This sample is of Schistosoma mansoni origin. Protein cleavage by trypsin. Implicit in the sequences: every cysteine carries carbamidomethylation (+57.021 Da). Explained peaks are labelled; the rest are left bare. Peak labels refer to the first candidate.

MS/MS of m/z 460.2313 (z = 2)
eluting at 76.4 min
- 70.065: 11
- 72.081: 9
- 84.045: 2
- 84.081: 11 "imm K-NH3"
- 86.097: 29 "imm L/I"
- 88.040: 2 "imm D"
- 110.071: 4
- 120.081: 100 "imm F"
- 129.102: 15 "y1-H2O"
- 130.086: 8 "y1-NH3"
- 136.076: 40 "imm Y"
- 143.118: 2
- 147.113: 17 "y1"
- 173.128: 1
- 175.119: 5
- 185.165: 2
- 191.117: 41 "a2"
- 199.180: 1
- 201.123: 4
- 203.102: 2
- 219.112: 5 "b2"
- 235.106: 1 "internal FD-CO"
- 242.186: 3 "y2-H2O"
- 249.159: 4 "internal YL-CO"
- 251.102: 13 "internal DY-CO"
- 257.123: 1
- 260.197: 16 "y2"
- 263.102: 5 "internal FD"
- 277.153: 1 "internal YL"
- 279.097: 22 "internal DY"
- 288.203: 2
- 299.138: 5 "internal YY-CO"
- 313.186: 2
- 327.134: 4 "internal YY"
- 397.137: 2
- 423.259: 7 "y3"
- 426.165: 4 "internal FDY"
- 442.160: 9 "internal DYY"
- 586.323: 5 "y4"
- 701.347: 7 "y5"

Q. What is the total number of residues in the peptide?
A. 7 amino acid residues.

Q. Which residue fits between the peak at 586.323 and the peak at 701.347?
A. With a residue mass of 115.027, aspartate (D) matches the gap of 115.024.

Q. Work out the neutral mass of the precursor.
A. From (m/z − 1.00728) × 2 we get 918.448 Da.

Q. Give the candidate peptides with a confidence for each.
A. AFDYYLK
Confidence in the match: very high

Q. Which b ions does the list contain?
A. b2.